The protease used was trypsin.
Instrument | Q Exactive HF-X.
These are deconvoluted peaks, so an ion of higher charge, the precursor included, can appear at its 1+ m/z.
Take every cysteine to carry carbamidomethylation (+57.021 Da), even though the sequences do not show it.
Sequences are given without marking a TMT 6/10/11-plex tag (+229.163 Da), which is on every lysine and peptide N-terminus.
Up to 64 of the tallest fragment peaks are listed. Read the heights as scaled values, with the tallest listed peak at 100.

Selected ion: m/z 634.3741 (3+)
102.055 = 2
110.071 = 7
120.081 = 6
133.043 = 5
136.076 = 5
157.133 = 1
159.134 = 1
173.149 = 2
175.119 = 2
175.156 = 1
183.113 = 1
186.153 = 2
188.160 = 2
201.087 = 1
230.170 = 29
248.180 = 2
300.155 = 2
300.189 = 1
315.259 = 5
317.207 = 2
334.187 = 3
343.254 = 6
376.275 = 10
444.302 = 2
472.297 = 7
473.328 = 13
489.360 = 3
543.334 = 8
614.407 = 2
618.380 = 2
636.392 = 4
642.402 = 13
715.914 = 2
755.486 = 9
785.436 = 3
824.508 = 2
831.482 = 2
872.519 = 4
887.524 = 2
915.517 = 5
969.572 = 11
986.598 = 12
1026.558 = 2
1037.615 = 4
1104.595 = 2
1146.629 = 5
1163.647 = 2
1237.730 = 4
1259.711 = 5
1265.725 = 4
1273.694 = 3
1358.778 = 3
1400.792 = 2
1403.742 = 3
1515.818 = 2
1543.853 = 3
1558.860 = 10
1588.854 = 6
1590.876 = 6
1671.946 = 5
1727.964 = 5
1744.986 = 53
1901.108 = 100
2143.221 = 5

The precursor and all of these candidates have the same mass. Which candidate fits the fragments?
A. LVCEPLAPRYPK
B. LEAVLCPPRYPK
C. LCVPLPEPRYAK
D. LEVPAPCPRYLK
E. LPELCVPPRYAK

B: LEAVLCPPRYPK. Matched b and y ions per candidate: 6 for A, 15 for B, 3 for C, 5 for D and 3 for E.

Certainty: 99%
Matched peaks:
* 102.055 = imm(E)
* 133.043 = imm(C(cam))
* 136.076 = imm(Y)
* 230.170 = tag ion
* 300.155 = int. EAV
* 315.259 = a1
* 343.254 = b1
* 376.275 = y1
* 444.302 = a2
* 472.297 = b2
* 473.328 = y2
* 543.334 = b3
* 614.407 = a4
* 618.380 = y3-H2O
* 636.392 = y3
* 642.402 = b4
* 755.486 = b5
* 872.519 = y5-NH3
* 887.524 = a6
* 915.517 = b6
* 969.572 = y6-NH3
* 986.598 = y6
* 1146.629 = y7
* 1237.730 = a9
* 1259.711 = y8
* 1265.725 = b9
* 1358.778 = y9
* 1558.860 = y11
* 1901.108 = p